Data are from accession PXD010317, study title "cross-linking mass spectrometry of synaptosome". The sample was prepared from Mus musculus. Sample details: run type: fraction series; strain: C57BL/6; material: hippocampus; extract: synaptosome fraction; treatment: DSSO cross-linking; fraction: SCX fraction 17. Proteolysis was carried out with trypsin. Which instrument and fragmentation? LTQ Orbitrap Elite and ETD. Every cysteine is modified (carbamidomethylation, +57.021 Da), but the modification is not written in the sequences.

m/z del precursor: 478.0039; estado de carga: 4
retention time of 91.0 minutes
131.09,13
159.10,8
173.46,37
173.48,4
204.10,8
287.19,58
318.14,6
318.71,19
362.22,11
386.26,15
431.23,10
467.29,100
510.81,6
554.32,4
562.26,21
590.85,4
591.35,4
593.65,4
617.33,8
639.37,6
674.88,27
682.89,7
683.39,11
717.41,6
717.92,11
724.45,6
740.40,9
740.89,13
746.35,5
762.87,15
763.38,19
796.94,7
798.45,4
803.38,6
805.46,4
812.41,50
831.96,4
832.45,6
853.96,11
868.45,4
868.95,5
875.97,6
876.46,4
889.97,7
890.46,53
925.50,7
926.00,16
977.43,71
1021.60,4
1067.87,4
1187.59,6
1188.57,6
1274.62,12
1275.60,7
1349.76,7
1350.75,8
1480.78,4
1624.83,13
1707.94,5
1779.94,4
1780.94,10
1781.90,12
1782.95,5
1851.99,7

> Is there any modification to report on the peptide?
The answer is no.

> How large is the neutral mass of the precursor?
First m/z − 1.00728, then × 4: 1907.986 Da.

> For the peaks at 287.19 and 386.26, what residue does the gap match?
They sit 99.07 apart, and that matches valine (V) (residue mass 99.07).

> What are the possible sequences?
DANIMSPGSSLPSLHVRK (99%)

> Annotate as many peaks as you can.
{"131.09": "z1", "204.10": "c2", "287.19": "z2", "318.14": "c3", "318.71": "z5²⁺", "362.22": "z6²⁺", "386.26": "z3", "431.23": "c4", "467.29": "z8²⁺", "510.81": "z9²⁺", "554.32": "z10²⁺", "562.26": "c5", "674.88": "z13²⁺", "740.40": "z14²⁺", "740.89": "z14²⁺ isotope", "746.35": "c7", "762.87": "c15²⁺", "763.38": "c15²⁺ isotope", "796.94": "z15²⁺", "803.38": "c8", "812.41": "c16²⁺", "853.96": "z16²⁺", "890.46": "c17²⁺", "977.43": "c10", "1187.59": "c12", "1274.62": "c13", "1349.76": "z13+H", "1350.75": "z13+H isotope", "1779.94": "c17"}

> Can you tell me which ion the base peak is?
You are looking at z8²⁺ at m/z 467.29, which corresponds to the last 8 residues (LPSLHVRK), charge 2+.

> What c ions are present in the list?
c2, c3, c4, c5, c7, c8, c10, c12, c13, c15, c16 and c17.

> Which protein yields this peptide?
Adenomatous polyposis coli protein (Apc, Q61315), residues 737 to 754.